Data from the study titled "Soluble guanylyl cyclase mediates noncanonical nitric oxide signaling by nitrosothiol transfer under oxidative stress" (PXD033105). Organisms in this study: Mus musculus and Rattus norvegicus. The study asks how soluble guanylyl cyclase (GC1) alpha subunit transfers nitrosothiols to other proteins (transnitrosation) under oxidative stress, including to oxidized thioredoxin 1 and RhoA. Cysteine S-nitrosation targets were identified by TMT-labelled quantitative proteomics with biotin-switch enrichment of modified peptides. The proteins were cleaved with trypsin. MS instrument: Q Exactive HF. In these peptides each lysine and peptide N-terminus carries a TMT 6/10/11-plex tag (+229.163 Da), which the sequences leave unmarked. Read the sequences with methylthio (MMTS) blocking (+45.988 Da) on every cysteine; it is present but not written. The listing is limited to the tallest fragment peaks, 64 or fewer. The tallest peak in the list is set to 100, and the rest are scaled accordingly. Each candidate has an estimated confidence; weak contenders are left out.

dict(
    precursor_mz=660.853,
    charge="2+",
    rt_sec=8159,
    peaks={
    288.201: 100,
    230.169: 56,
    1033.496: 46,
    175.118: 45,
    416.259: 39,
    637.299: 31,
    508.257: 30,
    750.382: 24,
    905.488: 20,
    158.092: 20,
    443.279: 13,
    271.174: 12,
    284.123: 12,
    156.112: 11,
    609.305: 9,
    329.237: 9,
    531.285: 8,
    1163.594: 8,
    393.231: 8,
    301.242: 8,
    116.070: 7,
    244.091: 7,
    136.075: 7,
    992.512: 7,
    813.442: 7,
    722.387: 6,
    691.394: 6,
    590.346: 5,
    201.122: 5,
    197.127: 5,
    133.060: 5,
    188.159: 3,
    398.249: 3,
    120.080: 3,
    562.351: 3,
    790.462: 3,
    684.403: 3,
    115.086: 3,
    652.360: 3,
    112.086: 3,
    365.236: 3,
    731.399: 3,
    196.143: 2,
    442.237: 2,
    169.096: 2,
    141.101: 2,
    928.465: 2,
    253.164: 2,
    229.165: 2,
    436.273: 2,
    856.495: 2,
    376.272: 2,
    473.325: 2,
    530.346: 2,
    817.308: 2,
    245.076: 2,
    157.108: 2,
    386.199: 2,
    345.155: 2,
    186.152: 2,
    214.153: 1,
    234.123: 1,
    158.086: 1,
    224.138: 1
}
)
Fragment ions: 288.20 y2 | 230.17 cleaved tag | 1033.50 b7 | 175.12 y1 | 637.30 b3 | 508.26 b2 | 750.38 b4 | 158.09 y1-NH3 | 271.17 y2-NH3 | 284.12 int PAD | 609.31 a3 | 393.23 b1 | 136.08 imm. Y | 813.44 y7 | 722.39 a4 | 684.40 y6 | 112.09 imm. R-NH3 | 365.24 a1 | 169.10 int PA | 141.10 int PA-CO | 928.47 y8 | 245.08 int DE | 157.11 y1-H2O | 386.20 y3-NH3
Top candidate: YDEIPADLR
Reliability: firm
Modified residues: only the fixed ones
Chemical formula: C56[13C]4H94N13[15N]O19
Calculated monoisotopic mass: 1319.6924 Da
Cleavages seen: 6 of 8
Protein's organism: Rattus norvegicus
Order not shown by the fragments: P5-D7